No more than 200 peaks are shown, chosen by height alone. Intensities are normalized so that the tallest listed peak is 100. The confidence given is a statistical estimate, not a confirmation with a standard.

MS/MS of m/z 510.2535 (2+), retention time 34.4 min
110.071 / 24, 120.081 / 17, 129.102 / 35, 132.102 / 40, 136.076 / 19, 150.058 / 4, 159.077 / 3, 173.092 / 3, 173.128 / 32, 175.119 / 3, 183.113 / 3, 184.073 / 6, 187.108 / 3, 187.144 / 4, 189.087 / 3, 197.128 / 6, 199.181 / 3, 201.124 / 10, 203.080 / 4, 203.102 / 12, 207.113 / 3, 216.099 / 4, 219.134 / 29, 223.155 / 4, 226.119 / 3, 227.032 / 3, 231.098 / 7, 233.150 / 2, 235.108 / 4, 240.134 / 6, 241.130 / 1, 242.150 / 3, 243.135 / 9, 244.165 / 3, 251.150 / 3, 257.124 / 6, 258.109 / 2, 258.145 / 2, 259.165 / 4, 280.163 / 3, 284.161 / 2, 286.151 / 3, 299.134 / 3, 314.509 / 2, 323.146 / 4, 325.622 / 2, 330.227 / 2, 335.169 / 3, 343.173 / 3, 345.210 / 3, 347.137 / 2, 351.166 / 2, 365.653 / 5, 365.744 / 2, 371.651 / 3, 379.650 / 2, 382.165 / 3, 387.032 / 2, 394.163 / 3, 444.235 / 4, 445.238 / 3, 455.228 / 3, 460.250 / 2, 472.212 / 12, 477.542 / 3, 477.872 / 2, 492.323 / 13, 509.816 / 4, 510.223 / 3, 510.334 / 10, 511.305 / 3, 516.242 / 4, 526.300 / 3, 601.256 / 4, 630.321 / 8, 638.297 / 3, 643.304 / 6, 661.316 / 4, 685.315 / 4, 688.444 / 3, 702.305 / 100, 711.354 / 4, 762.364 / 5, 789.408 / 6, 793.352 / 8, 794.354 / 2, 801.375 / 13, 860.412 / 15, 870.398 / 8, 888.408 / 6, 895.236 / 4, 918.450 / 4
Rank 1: TEERADVSL
Estimated confidence: high, 99%
Other possibilities: none found
Molecular formula: C41H70N12O18; Intensity explained: 41%; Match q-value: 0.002; Order not fixed by the main ion series: E3-R4, A5-D6
Fragment ions: y1 132.102 | y2-H2O 201.124 | a2 203.102 | y2 219.134 | b2 231.098 | int(RAD) 343.173 | int(ERAD) 472.212 | b4 516.242 | b6 702.305 | y7 789.408 | b7 801.375 | a8 860.412 | b8-H2O 870.398 | b8 888.408 | y8 918.450

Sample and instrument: The sample originates from Homo sapiens. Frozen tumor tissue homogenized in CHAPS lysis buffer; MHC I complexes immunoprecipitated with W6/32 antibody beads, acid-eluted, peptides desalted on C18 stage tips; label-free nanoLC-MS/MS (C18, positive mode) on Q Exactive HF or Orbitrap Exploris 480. Recorded for this sample: material: lung tumor tissue; clinical group: non-small cell lung carcinoma; extract: MHC class I immunoprecipitation (W6/32), eluted peptides. Protease: none.